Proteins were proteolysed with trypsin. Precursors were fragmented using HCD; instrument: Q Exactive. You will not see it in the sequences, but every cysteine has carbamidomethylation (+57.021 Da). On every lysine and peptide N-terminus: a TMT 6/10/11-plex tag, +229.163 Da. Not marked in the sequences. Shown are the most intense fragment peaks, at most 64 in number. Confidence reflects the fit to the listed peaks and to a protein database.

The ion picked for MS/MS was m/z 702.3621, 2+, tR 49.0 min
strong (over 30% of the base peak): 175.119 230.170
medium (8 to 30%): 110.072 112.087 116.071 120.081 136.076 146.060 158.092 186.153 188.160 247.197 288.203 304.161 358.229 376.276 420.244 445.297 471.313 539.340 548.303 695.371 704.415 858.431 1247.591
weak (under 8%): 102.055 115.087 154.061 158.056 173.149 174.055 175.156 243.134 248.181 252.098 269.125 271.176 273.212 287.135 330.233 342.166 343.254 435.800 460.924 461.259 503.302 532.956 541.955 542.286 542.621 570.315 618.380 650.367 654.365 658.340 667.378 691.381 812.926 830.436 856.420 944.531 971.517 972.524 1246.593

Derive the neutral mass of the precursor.
Neutral mass = 2 × (m/z − 1.00728) = 1402.710 Da.

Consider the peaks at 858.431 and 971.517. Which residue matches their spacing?
The gap comes to 113.086. The residue that fits is leucine or isoleucine (L/I), residue mass 113.084.

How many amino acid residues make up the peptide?
It contains 8 residues.

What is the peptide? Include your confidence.
W(kyn)QFYLEER (confidence 0.90)

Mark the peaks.
102.055 (immonium E), 112.087 (immonium R-NH3), 120.081 (immonium F), 136.076 (immonium Y), 158.092 (y1-NH3), 175.119 (y1), 230.170 (whole tag), 287.135 (y2-NH3), 304.161 (y2), 420.244 (b1), 548.303 (b2), 667.378 (a3), 695.371 (b3), 830.436 (a4), 856.420 (y6), 858.431 (b4), 971.517 (b5)

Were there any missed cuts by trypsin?
It has none.

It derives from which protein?
Inactive ADP-ribosyltransferase ARH2 (Adprhl1, Q8BGK2), residues 227 to 234.

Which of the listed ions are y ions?
y1, y2 and y6.

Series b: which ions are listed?
b1, b2, b3, b4 and b5.